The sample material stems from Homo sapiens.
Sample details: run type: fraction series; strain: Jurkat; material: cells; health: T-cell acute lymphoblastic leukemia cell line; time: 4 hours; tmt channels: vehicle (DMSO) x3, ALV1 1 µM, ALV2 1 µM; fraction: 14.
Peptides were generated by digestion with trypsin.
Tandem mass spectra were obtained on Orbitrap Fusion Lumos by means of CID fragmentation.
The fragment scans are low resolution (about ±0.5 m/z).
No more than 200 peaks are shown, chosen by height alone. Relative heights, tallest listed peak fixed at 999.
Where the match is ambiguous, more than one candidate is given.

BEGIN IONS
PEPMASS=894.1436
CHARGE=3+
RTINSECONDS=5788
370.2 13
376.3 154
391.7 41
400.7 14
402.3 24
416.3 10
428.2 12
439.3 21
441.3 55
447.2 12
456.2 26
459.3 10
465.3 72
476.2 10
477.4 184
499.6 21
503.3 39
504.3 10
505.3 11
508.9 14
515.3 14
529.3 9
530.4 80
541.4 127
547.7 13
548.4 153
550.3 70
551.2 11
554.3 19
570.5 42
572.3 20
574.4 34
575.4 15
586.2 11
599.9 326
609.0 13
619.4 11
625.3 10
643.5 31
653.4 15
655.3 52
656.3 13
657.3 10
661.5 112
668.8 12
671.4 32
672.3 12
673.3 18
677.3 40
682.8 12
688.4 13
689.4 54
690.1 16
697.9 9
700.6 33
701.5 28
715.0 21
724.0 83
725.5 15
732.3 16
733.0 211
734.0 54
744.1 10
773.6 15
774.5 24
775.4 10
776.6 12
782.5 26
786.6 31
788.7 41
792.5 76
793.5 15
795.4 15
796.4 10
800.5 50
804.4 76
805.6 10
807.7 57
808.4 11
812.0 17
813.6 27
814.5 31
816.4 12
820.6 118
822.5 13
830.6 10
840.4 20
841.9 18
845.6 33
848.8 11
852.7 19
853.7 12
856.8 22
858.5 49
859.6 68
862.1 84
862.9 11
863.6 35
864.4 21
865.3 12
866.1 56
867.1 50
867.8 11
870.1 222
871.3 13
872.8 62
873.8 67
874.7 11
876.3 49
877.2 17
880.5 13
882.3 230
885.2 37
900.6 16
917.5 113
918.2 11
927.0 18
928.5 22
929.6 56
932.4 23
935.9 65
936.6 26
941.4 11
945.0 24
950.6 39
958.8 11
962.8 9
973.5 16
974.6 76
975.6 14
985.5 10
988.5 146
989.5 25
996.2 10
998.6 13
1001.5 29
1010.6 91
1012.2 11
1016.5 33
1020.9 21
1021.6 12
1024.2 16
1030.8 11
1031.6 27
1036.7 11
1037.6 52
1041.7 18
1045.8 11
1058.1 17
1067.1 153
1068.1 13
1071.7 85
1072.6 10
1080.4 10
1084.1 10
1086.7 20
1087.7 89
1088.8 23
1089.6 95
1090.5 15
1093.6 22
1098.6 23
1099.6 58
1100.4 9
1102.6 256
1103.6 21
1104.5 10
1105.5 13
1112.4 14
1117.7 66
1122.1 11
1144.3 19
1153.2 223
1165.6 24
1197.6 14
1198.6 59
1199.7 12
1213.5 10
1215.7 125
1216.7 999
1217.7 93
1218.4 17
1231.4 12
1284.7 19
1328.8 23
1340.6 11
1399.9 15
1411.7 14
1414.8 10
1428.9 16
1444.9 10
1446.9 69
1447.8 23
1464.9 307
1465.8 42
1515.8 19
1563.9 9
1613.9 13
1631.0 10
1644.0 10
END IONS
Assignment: (tmt)-ATPATEESTVPTTQSSAMLATK(tmt) (very strong, 99%)
Modified residues: a TMT 6/10/11-plex tag on the N-terminus and a TMT 6/10/11-plex tag on K22 | Calculated mass: 2679.4043 Da | Precursor error: +1.8 ppm | Intensity explained: 51% | Cleavages seen: 17 of 21 | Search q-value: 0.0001 | Neutral mass: 2679.409 Da | Residues whose order the peaks leave open: A1-T2, P3-A4, P11-T13
Peak annotations: 376.3 y1; 402.3 b2; 477.4 y2; 530.4 y3-H2O; 548.4 y3; 570.5 b4; 599.9 b10-H2O++; 661.5 y4; 671.4 b5; 672.3 b5 isotope; 724.0 y12-H2O++; 733.0 y12++; 792.5 y5; 793.5 y5 isotope; 800.5 b6; 845.6 y6-H2O; 863.6 y6; 864.4 y6 isotope; 866.1 b15++; 929.6 b7; 945.0 b17++; 950.6 y7; 988.5 a8; 1010.6 b18++; 1016.5 b8; 1037.6 y8; 1067.1 b19++; 1089.6 a9; 1099.6 b9-H2O; 1102.6 b20++; 1117.7 b9; 1153.2 b21++; 1165.6 y9; 1198.6 b10-H2O; 1199.7 b10-H2O isotope; 1216.7 b10; 1217.7 b10 isotope; 1446.9 y12-H2O; 1464.9 y12; 1465.8 y12 isotope